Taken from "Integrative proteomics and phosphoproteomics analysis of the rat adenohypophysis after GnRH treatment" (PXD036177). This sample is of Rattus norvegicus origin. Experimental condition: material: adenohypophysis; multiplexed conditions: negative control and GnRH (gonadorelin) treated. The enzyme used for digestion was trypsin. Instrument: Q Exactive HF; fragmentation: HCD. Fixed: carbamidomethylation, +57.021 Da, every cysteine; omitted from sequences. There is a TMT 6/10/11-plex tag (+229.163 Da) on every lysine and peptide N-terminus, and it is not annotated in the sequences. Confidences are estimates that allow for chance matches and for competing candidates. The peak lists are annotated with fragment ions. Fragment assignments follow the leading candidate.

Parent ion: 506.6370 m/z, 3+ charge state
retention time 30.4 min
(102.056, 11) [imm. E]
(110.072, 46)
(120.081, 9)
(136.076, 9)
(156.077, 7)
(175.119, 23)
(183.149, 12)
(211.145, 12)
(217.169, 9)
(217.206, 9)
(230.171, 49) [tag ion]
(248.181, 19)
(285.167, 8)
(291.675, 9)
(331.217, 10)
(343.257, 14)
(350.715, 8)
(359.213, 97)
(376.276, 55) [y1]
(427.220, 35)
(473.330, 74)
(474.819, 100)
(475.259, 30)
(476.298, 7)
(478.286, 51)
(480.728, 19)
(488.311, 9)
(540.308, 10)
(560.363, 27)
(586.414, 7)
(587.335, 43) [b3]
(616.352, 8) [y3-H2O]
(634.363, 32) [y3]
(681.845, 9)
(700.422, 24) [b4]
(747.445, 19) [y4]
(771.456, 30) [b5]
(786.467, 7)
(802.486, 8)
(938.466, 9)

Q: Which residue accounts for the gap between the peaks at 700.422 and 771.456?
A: The spacing comes out at 71.034. That corresponds to alanine (A), residue mass 71.037.

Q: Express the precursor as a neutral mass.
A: 1516.889 Da, calculated as (m/z − 1.00728) × 3.

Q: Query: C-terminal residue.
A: Lysine [K].

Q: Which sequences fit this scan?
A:
* QTQLALEEK - 0.98